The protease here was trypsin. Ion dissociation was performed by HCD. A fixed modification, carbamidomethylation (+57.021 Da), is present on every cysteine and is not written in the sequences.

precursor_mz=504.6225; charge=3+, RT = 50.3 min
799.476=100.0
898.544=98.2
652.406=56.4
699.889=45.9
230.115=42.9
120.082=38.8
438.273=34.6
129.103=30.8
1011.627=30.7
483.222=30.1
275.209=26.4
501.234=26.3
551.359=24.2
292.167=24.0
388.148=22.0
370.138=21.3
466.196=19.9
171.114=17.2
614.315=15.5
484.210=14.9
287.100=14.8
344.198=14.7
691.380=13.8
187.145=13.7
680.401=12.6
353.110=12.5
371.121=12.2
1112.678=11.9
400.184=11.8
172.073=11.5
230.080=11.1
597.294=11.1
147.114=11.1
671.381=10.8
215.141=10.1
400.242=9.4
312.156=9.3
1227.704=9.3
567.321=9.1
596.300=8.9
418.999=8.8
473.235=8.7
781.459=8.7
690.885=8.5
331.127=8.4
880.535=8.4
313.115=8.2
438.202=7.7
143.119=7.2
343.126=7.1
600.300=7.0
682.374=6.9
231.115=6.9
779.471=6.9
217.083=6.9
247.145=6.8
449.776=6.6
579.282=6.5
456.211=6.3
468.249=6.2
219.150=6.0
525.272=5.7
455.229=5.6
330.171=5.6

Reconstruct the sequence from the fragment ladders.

The precursor appears at m/z 504.6225 with charge 3+; its neutral mass is 1510.846 Da.

Reading from the C-terminal end, the y series starts at water plus a proton (19.018):
y1 147.114: +128.096 = K
y2 275.209: +128.095 = K
y3 438.273: +163.064 = Y
y4 551.359: +113.086 = L/I
y5 652.406: +101.047 = T
y6 799.476: +147.070 = F
y7 898.544: +99.068 = V
y8 1011.627: +113.083 = L/I
y9 1112.678: +101.051 = T
y10 1227.704: +115.026 = D
What remains between the final y ion and the whole peptide (MH+)? 284.15 = a gap that fits Q + R (order open)

b ladder, starting at 1.007 for a proton, read from the N-terminus:
b2 171.114: +170.107 = a gap that fits A + V, or G + L/I (order open)
b4 400.184: +229.070 = a gap that fits D + N (order open)
b5 501.234: +101.050 = T
b6 614.315: +113.081 = L/I

The complement of y 1227.704 lies 114.04 from b 171.114: N

That gives [170.107]NDTLVFTLYKK; these steps do not settle the rest. L is written for L/I.

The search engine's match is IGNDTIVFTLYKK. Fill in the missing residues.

IG weighs 170.106, for the gap of 170.107.
Its calculated mass is 1510.840 Da, and the precursor gives 1510.846.

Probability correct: 0.99
Fragment ions:
imm. F	120.082
y1-H2O	129.103
a2	143.119
y1	147.114
b2	171.114
internal GN	172.073
internal TI-CO	187.145
internal TI	215.141
internal DT	217.083
internal VF-CO	219.150
internal ND	230.080
internal VF	247.145
y2	275.209
internal GND	287.100
internal YK	292.167
internal NDT-H2O	313.115
internal NDT	331.127
internal GNDT	388.148
b4	400.184
y6^2	400.242
y3	438.273
y7^2	449.776
a5	473.235
b5-H2O	483.222
b5-NH3	484.210
b5	501.234
internal FTLY	525.272
y4	551.359
b6-NH3	597.294
b6	614.315
y5	652.406
y11^2	671.381
y12-H2O^2	690.885
y12-NH3^2	691.380
y12^2	699.889
y6-H2O	781.459
y6	799.476
y7-H2O	880.535
y7	898.544
y8	1011.627
y9	1112.678
y10	1227.704